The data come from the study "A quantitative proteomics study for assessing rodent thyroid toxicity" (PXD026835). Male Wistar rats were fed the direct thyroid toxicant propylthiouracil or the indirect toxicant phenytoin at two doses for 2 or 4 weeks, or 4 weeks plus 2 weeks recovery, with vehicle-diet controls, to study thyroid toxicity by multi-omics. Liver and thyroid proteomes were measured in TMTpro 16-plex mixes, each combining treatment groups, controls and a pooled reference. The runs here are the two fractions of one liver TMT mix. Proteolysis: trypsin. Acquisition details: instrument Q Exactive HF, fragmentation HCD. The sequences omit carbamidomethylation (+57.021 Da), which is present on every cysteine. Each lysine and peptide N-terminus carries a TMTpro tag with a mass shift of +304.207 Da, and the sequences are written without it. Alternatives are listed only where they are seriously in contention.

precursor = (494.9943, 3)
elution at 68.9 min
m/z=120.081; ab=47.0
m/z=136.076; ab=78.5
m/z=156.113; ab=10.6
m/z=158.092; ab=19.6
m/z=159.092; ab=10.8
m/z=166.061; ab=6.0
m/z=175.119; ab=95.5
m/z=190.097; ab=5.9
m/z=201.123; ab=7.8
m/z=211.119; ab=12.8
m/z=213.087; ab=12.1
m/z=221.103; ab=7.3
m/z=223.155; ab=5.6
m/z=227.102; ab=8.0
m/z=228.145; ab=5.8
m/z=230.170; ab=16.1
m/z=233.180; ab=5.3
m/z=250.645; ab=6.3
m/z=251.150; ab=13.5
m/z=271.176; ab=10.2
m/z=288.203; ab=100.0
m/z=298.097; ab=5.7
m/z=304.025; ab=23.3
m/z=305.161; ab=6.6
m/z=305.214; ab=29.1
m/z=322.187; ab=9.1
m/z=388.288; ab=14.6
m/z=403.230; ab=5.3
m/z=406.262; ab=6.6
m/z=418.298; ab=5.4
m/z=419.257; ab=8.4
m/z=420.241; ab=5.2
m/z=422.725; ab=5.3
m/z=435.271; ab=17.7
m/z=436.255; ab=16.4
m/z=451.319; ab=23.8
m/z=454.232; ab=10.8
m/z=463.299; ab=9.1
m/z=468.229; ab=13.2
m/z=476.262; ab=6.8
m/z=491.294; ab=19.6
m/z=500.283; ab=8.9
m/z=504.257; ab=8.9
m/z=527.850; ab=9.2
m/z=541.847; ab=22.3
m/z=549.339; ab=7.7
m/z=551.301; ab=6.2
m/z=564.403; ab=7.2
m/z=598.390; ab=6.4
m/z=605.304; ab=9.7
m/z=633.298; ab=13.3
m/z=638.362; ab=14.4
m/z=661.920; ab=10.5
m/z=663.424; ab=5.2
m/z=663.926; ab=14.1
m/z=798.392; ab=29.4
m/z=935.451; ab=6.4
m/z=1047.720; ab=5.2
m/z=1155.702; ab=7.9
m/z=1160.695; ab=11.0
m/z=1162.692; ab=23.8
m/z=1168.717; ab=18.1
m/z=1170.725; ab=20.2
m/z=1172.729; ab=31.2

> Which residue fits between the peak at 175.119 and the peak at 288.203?
Measured gap 113.084 versus residue mass 113.084: a match to leucine or isoleucine (L/I).

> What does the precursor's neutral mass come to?
Mass (neutral) 1481.961 Da, computed as (m/z − 1.00728) × 3.

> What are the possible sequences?
MLTKIIR [secure, 98%]

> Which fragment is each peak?
158.092,y1-NH3
175.119,y1
271.176,y2-NH3
288.203,y2
305.214,whole tag
436.255,b1
541.847,b4(2+)
549.339,b2
598.390,b5(2+)
1047.720,y6